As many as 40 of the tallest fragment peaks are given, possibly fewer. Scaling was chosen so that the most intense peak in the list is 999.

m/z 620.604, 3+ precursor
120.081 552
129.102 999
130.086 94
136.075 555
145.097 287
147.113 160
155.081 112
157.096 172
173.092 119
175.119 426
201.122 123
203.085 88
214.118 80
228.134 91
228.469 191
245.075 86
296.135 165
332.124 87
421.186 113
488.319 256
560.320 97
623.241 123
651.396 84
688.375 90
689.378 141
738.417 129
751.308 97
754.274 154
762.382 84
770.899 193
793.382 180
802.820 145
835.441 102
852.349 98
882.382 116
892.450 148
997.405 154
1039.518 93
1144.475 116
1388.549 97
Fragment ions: 120.081 (imm(F)); 129.102 (a2); 157.096 (b2); 175.119 (y1); 203.085 (internal-VC); 245.075 (internal-DE); 332.124 (internal-CID); 421.186 (y3); 623.241 (y5); 751.308 (y12(2+)); 754.274 (y6); 802.820 (y13(2+)); 852.349 (y14(2+)); 882.382 (y7); 997.405 (y8); 1144.475 (y9); 1388.549 (y11)
Likeliest peptide: GVVCIDEFDKMSDMDR (prob. 0.99)
Formula: C76H122N20O28S3
Share of listed intensity explained: 50%
Bond coverage: 11 of 15
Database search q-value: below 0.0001
Source protein: DNA replication licensing factor MCM3 (MCM3, P25205)
Protein positions: 404-419
Protein's organism: Homo sapiens

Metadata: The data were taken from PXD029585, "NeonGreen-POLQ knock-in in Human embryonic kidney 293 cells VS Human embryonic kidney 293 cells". The sample was taken from Homo sapiens. The peptides come from proteins digested with trypsin. These are HCD spectra acquired on Orbitrap Exploris 480.